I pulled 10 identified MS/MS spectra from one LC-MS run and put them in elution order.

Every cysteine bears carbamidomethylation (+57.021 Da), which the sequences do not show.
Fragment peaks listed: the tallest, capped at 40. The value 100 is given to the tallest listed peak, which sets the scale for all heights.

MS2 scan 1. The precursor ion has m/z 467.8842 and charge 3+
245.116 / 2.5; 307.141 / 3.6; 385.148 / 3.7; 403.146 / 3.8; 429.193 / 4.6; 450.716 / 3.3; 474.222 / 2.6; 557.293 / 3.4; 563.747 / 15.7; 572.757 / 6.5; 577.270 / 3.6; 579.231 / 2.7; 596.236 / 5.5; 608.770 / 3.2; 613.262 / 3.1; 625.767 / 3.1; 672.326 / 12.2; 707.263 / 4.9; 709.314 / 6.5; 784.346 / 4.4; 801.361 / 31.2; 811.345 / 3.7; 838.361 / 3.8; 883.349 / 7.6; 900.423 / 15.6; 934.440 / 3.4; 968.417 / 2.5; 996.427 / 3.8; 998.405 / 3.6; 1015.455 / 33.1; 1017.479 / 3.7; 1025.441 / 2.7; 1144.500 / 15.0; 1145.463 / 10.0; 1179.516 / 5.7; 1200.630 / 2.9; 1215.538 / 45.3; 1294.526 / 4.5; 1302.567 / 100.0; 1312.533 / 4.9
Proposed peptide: VSAEDVEDHICK
Reliability: 99%
Modified residues: only the fixed ones
Bond coverage: 9 of 11
Organism: Phytophthora nicotianae
Explained peaks: 307.141 = y2 | 403.146 = internal SAED | 450.716 = y7++ | 557.293 = y4 | 563.747 = y9-H2O++ | 572.757 = y9++ | 672.326 = y5 | 784.346 = y6-NH3 | 801.361 = y6 | 900.423 = y7 | 998.405 = y8-NH3 | 1015.455 = y8 | 1144.500 = y9 | 1215.538 = y10 | 1302.567 = y11

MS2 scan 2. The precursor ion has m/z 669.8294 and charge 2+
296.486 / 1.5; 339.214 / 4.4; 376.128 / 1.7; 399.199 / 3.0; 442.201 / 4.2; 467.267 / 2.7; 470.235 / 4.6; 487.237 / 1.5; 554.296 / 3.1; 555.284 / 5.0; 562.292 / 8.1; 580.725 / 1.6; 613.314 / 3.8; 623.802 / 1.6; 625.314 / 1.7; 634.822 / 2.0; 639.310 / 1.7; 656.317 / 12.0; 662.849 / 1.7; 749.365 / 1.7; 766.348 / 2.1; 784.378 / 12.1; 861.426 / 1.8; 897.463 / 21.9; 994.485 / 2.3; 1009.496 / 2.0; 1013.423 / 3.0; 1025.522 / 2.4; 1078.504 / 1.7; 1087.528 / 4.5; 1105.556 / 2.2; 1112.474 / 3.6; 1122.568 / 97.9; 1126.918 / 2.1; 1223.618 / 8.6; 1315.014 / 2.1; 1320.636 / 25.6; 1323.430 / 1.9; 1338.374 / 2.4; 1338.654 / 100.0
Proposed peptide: DTPQLQWAHDK
Reliability: 99%
Modified residues: none
Bond coverage: 8 of 10
Explained peaks: 399.199 = y3 | 442.201 = b4 | 467.267 = internal PQLQ | 470.235 = y4 | 555.284 = b5 | 656.317 = y5 | 784.378 = y6 | 897.463 = y7 | 1025.522 = y8 | 1105.556 = y9-NH3 | 1122.568 = y9 | 1223.618 = y10 | 1338.654 = precursor

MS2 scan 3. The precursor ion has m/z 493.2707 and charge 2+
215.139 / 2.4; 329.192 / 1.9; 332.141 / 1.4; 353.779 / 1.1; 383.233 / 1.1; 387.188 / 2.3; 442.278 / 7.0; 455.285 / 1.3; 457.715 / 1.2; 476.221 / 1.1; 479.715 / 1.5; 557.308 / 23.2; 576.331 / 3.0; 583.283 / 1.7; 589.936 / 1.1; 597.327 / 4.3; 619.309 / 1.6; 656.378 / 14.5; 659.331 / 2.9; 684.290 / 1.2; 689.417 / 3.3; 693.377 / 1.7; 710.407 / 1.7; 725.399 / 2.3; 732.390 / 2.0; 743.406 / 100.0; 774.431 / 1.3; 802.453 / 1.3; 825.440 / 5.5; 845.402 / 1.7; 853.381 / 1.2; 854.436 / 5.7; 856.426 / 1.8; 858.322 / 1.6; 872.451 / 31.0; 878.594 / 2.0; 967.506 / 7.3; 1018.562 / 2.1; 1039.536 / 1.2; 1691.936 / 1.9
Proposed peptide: LESVDLGPR
Reliability: 99%
Modified residues: none
Bond coverage: 6 of 8
Explained peaks: 215.139 = a2 | 329.192 = y3 | 442.278 = y4 | 557.308 = y5 | 656.378 = y6 | 725.399 = y7-H2O | 743.406 = y7 | 854.436 = y8-H2O | 872.451 = y8

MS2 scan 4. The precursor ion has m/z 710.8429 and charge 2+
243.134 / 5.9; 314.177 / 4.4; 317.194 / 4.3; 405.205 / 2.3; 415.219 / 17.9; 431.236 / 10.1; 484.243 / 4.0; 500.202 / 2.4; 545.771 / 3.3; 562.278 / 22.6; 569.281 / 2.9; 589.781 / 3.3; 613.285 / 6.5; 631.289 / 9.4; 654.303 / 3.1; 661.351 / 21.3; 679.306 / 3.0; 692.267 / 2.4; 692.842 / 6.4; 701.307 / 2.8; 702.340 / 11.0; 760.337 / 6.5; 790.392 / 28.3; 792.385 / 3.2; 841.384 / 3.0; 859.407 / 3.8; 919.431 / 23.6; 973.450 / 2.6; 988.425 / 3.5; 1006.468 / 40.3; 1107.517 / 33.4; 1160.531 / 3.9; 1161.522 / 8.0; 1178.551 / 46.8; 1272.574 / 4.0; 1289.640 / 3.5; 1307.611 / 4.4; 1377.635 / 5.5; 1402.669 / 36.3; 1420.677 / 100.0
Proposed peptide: LEATSEEVMNAAR
Reliability: 99%
Modified residues: none
Bond coverage: 10 of 12
Explained peaks: 243.134 = b2 | 314.177 = b3 | 317.194 = y3 | 415.219 = b4 | 431.236 = y4 | 484.243 = b5-H2O | 562.278 = y5 | 589.781 = y11++ | 613.285 = b6-H2O | 631.289 = b6 | 654.303 = y12++ | 661.351 = y6 | 702.340 = precursor-NH3++ | 760.337 = b7 | 790.392 = y7 | 841.384 = b8-H2O | 859.407 = b8 | 919.431 = y8 | 1006.468 = y9 | 1107.517 = y10 | 1160.531 = y11-H2O | 1161.522 = y11-NH3 | 1178.551 = y11 | 1307.611 = y12 | 1420.677 = precursor

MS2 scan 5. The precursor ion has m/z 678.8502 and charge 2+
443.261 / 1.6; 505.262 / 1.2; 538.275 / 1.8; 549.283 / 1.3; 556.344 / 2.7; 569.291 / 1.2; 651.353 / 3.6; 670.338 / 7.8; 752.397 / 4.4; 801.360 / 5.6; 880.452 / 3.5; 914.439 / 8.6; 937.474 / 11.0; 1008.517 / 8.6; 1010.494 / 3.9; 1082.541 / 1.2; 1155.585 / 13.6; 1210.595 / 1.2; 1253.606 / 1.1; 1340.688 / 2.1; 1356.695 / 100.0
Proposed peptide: WRLDDDLPAQK
Reliability: 90%
Modified residues: none
Bond coverage: 4 of 10
Explained peaks: 443.261 = y4 | 556.344 = y5 | 670.338 = precursor-NH3++ | 801.360 = b6 | 914.439 = b7 | 1082.541 = b9 | 1210.595 = b10 | 1356.695 = precursor

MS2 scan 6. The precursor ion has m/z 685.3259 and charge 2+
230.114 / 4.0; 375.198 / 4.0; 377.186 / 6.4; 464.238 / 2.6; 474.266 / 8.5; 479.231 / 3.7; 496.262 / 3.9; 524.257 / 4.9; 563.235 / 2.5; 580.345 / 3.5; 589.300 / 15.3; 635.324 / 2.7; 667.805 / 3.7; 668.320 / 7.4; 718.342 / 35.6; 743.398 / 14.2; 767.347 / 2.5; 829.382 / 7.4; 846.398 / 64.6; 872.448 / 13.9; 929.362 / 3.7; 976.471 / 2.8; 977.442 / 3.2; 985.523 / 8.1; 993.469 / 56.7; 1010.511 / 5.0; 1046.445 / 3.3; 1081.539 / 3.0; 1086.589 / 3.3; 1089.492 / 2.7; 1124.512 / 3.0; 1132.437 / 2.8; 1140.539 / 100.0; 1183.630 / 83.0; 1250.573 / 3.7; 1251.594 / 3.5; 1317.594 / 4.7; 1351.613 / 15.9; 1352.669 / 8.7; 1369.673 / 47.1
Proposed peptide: TQFFQEDVEAR
Reliability: 99%
Modified residues: none
Bond coverage: 8 of 10
Explained peaks: 230.114 = b2 | 375.198 = y3 | 377.186 = b3 | 474.266 = y4 | 496.262 = a4 | 524.257 = b4 | 589.300 = y5 | 718.342 = y6 | 829.382 = y7-NH3 | 846.398 = y7 | 977.442 = b8-H2O | 993.469 = y8 | 1124.512 = b9 | 1140.539 = y9 | 1250.573 = y10-H2O | 1251.594 = y10-NH3

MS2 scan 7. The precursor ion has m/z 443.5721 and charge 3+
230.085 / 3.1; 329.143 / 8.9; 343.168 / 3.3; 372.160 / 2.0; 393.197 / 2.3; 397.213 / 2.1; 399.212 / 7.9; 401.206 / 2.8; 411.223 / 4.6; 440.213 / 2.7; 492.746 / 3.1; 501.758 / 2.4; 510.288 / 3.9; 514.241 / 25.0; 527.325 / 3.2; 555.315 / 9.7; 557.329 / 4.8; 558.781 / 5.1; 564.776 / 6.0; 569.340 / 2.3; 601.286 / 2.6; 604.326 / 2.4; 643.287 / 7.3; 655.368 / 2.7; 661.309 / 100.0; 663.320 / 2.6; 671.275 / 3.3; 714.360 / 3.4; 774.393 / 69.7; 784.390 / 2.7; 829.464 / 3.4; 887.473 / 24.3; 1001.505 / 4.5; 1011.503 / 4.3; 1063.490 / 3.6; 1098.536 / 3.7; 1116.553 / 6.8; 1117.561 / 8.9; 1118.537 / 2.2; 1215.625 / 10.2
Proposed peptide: IVDNLLFDSHR
Reliability: 99%
Modified residues: none
Bond coverage: 8 of 10
Explained peaks: 399.212 = y3 | 492.746 = y8-NH3++ | 514.241 = y4 | 527.325 = a5 | 555.315 = b5 | 558.781 = y9++ | 643.287 = y5-H2O | 661.309 = y5 | 774.393 = y6 | 887.473 = y7 | 1001.505 = y8 | 1098.536 = y9-H2O | 1116.553 = y9 | 1117.561 = y9 M+1 | 1215.625 = y10

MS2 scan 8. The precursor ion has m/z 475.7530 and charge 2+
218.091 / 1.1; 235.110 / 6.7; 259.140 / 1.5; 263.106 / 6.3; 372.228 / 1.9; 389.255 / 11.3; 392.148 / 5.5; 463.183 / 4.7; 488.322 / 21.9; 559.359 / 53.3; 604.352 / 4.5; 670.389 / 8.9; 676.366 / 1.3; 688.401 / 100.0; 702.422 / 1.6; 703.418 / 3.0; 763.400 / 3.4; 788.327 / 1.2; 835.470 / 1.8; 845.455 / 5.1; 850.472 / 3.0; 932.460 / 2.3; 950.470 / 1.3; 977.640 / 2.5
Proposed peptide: DFEAVLTR
Reliability: 99%
Modified residues: none
Bond coverage: 5 of 7
Explained peaks: 235.110 = a2 | 259.140 = y2-NH3 | 263.106 = b2 | 372.228 = y3-NH3 | 389.255 = y3 | 392.148 = b3 | 463.183 = b4 | 488.322 = y4 | 559.359 = y5 | 670.389 = y6-H2O | 688.401 = y6 | 835.470 = y7

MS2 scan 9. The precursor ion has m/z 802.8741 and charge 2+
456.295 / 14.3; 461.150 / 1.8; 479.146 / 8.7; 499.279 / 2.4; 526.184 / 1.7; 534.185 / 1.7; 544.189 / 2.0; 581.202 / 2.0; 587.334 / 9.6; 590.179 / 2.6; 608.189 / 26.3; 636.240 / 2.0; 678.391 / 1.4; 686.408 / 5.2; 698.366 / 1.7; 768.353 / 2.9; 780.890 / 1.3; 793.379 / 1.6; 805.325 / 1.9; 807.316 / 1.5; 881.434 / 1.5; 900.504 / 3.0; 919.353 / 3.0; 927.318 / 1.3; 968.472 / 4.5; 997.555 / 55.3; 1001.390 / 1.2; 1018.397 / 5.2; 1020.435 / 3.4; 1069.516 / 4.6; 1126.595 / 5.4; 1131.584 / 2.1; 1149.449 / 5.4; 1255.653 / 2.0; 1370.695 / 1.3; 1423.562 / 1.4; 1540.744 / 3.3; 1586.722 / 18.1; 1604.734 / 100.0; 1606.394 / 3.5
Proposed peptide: M[+15.9949]SDEEPVDVMPAIR
Reliability: 99%
Modified residues: oxidation on M1
Bond coverage: 7 of 13
Explained peaks: 456.295 = y4 | 461.150 = internal SDEE | 479.146 = b4 | 499.279 = y9++ | 544.189 = b5-CH4SO | 587.334 = y5 | 590.179 = b5-H2O | 608.189 = b5 | 686.408 = y6 | 900.504 = y8 | 919.353 = b8 | 997.555 = y9 | 1018.397 = b9 | 1126.595 = y10 | 1149.449 = b10 | 1255.653 = y11 | 1604.734 = precursor
Likely interfering peptide: SGEEMTSLDDYISR/2 at m/z 801.86, with 534.185 = b5 | 768.353 = y6 | 881.434 = y7 | 968.472 = y8 | 1069.516 = y9

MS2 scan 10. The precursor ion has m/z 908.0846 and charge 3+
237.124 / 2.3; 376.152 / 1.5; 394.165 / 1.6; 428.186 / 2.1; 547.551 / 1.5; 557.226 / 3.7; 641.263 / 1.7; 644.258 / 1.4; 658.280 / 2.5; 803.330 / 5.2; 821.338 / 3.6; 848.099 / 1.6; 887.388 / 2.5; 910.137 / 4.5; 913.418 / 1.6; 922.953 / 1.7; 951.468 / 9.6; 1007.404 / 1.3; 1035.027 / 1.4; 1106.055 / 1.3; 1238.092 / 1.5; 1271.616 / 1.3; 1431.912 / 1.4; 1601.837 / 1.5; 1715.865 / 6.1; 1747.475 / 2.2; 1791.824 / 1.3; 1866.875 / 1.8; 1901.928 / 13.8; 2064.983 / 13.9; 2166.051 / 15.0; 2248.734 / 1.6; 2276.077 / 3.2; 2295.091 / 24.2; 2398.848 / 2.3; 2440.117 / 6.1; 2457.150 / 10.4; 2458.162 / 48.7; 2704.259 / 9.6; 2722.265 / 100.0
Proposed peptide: TYYETYGEDLGSVLDGDLHGDFKK
Reliability: 90%
Modified residues: none
Bond coverage: 7 of 23
Explained peaks: 237.124 = a2 | 376.152 = internal YET-H2O | 394.165 = internal YET | 428.186 = b3 | 557.226 = b4 | 658.280 = b5 | 803.330 = b6-H2O | 821.338 = b6 | 922.953 = y17++ | 951.468 = y18++ | 1007.404 = b8 | 1715.865 = y16 | 1901.928 = y18 | 2064.983 = y19 | 2166.051 = y20 | 2295.091 = y21 | 2440.117 = y22-H2O | 2458.162 = y22 | 2722.265 = precursor

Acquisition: Biological source: Phytophthora nicotianae. Experimental condition: material: zoospore flagella membrane fraction; time: zoospore stage; medium: V8 liquid medium, then 2% water agar for 7 days, zoospores released in water; extract: membrane-enriched (Mem-PER), SDS-PAGE gel band in-gel tryptic digest. Proteolysis was carried out with trypsin. Instrument = timsTOF Pro.